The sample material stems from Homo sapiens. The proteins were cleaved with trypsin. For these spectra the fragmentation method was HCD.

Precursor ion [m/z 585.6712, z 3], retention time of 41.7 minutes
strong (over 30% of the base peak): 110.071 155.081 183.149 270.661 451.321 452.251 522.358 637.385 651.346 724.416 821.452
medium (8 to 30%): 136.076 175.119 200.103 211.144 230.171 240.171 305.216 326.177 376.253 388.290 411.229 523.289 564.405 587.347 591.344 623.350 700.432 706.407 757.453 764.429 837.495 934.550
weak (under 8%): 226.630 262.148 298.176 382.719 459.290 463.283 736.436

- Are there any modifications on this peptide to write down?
  Yes, this peptide carries a TMTpro tag on the N-terminus, oxidation on M1 and a TMTpro tag on K11.

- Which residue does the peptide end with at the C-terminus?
  Lysine, symbol K.

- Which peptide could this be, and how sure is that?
  [TMTpro]-M[Oxidation]AQLGPISDAK[TMTpro]
Confidence: 99%
Other possibilities: none found

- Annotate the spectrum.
  - y4, 724.416
- b5, 821.452
- internal PI-CO, 183.149
- b3, 651.346
- y1, 451.321
- y2, 522.358
- b1, 452.251
- internal GP, 155.081
- y3, 637.385
- b5-CH4SO, 757.453
- b4, 764.429
- b2, 523.289
- b3-CH4SO, 587.347
- whole tag, 305.216
- b4-CH4SO, 700.432
- y6, 934.550
- internal PI, 211.144
- y5, 837.495
- a3, 623.350
- y4-H2O, 706.407
- internal AQ, 200.103
- internal PIS, 298.176
- b2-CH4SO, 459.290
- a4, 736.436

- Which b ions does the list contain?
  b1, b2, b3, b4 and b5.

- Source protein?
  Integrator complex subunit 14 (INTS14, Q96SY0), residues 366 to 376.